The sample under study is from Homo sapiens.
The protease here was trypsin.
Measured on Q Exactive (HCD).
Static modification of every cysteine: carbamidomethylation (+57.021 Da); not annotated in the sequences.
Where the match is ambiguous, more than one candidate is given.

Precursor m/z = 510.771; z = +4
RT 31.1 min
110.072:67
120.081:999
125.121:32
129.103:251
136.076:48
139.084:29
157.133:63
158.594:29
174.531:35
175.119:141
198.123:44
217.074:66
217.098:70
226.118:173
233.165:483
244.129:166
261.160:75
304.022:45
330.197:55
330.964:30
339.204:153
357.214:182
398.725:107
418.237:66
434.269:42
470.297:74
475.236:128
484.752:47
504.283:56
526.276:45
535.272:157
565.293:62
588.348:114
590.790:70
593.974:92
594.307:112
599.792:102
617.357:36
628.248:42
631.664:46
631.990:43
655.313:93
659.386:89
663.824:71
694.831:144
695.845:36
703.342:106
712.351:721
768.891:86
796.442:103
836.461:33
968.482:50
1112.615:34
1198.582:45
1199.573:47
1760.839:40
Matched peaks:
| m/z | ion |
|---|---|
| 110.072 | imm(H) |
| 120.081 | imm(F) |
| 175.119 | y1 |
| 198.123 | int. PQ-CO |
| 226.118 | int. PQ |
| 233.165 | a2 |
| 244.129 | b4-NH3++ |
| 261.160 | b2 |
| 330.197 | y6++ |
| 339.204 | int. LPQ |
| 357.214 | int. LDK |
| 398.725 | y7++ |
| 418.237 | y3 |
| 470.297 | int. LDKL |
| 475.236 | y13+++ |
| 484.752 | y9++ |
| 504.283 | b4 |
| 526.276 | y10-H2O++ |
| 535.272 | y10++ |
| 565.293 | b10++ |
| 588.348 | y5 |
| 590.790 | y11-H2O++ |
| 593.974 | y16+++ |
| 594.307 | y16+++ M+1 |
| 599.792 | y11++ |
| 617.357 | b5 |
| 631.664 | y17+++ |
| 655.313 | y12-NH3++ |
| 659.386 | y6 |
| 663.824 | y12++ |
| 703.342 | y13-H2O++ |
| 712.351 | y13++ |
| 768.891 | y14++ |
| 796.442 | y7 |
| 968.482 | y9 |
| 1198.582 | y11 |
Best hit: FLDKLPQQ[Deamidated]TGDHAGIKDR - 0.98
Chemical formula: C89H142N26O29
Intensity explained: 82%
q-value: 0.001
Organism: Homo sapiens